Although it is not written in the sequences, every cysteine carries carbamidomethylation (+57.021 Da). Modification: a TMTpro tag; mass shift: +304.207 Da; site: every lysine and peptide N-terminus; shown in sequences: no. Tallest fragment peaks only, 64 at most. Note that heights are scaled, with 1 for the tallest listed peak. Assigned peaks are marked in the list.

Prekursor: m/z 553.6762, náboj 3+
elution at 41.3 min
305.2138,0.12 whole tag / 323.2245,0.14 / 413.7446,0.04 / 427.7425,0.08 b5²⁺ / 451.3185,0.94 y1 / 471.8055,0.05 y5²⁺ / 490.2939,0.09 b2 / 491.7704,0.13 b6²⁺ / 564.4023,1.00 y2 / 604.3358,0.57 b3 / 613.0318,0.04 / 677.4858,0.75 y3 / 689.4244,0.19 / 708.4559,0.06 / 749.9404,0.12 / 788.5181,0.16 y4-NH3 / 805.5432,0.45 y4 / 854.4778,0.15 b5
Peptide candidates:
1) GQNLHQILK (99%)
Modified residues: only the fixed ones
Chemical formula: C62[13C]14H129N17[15N]4O19
Matched intensity: 88%
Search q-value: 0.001
From protein: Focadhesin (FOCAD, Q5VW36)
Residues: 465-473
Order taken from the database: G1-Q2

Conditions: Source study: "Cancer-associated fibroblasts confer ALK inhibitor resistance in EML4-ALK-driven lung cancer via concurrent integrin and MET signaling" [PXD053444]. The sample was sourced from Homo sapiens. The sample: run type: fraction series; extract: whole proteome (no phospho-enrichment); tmt channels: vehicle (DMSO) or ALK inhibitor (AL1), monoculture or coculture with fibroblasts, 4 replicates each; fraction: 20. Digestion was done with trypsin. Instrument: Q Exactive.